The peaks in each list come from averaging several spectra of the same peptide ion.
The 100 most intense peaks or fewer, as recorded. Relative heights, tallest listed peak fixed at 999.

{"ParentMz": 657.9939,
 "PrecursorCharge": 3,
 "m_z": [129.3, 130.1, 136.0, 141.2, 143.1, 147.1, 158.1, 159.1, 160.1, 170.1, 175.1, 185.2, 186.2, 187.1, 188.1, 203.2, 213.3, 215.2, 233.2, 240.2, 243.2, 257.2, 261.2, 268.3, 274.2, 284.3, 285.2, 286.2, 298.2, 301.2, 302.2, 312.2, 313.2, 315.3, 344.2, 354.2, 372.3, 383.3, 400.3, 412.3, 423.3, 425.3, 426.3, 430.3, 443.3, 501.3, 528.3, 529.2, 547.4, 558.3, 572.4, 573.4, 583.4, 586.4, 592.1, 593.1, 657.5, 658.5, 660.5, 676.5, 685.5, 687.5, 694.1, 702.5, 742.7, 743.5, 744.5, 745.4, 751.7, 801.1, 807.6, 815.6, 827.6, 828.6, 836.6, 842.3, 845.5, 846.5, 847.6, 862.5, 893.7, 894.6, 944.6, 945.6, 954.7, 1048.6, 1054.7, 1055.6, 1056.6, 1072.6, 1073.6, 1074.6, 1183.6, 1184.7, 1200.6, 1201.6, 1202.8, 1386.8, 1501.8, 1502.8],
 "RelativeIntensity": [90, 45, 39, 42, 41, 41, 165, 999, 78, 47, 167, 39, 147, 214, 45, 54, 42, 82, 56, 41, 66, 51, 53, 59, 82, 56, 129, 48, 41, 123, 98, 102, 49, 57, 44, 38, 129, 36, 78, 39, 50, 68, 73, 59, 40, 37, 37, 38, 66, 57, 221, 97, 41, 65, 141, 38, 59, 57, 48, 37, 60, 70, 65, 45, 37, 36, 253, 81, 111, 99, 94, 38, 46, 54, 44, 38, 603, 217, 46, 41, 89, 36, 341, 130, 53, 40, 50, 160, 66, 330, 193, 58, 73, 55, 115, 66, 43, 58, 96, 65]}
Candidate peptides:
1) SVNAVDWQQVTGDFLHR - 0.99
Chemical formula: C87H130N26O27 | Monoisotopic mass: 1970.9599 Da | Residues the ladder does not order: S1-V2
Matched peaks:
* 158.1 = y1-NH3
* 159.1 = immonium W
* 175.1 = y1
* 187.1 = b2
* 301.2 = b3
* 312.2 = y2
* 354.2 = b4-H2O
* 372.3 = b4
* 425.3 = y3
* 572.4 = y4
* 573.4 = y4 isotope
* 586.4 = b6
* 592.1 = y10-H2O++
* 687.5 = y5
* 694.1 = y11++
* 744.5 = y6
* 745.4 = y6 isotope
* 751.7 = y12++
* 801.1 = y13++
* 836.6 = y14++
* 845.5 = y7
* 846.5 = y7 isotope
* 893.7 = y15++
* 944.6 = y8
* 945.6 = y8 isotope
* 1055.6 = y9-NH3
* 1056.6 = y9-NH3 isotope
* 1072.6 = y9
* 1073.6 = y9 isotope
* 1183.6 = y10-NH3
* 1184.7 = y10-NH3 isotope
* 1200.6 = y10
* 1201.6 = y10 isotope
* 1386.8 = y11
* 1501.8 = y12
* 1502.8 = y12 isotope

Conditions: Species of origin: Zea mays. Note that fragmentation was by HCD. Fragment tolerance: 0.5 m/z.